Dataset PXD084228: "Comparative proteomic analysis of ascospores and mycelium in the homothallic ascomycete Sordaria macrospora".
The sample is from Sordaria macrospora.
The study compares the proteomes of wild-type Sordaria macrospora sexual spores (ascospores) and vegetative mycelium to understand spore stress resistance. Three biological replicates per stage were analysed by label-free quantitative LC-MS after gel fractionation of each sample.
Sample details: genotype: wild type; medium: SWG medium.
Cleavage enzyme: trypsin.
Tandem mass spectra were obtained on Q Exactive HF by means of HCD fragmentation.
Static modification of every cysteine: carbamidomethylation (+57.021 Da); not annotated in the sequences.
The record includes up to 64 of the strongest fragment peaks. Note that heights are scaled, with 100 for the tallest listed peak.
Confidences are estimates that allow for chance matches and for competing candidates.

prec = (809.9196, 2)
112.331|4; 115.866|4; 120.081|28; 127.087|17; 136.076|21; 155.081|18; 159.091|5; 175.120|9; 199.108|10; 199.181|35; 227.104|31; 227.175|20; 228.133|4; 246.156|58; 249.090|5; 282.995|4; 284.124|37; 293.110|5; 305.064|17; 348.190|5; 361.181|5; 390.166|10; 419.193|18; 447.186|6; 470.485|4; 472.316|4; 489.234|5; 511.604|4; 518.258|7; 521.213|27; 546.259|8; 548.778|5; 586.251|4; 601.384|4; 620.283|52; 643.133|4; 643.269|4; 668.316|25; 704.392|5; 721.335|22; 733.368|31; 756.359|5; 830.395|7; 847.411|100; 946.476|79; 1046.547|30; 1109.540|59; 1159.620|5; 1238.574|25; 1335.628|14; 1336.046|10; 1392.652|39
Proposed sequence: LLGPEYVNLVCDAR [almost certain, 99%]
Backbone bonds with an ion: 12 of 13
Order taken from the database: none
Interpreted peaks:
847.411 y7
946.476 y8
1109.540 y9
246.156 y2
620.283 y5
1392.652 y12
284.124 int. GPE
199.181 a2
227.104 int. PE
733.368 y6
521.213 y4
668.316 y11++
1238.574 y10
136.076 imm Y
227.175 b2
155.081 int. GP
127.087 int. GP-CO
1335.628 y11
199.108 int. PE-CO
390.166 int. PEY
175.120 y1
546.259 y9-H2O++
830.395 y7-NH3
447.186 int. GPEY
361.181 y3
489.234 int. PEYV
228.133 int. NL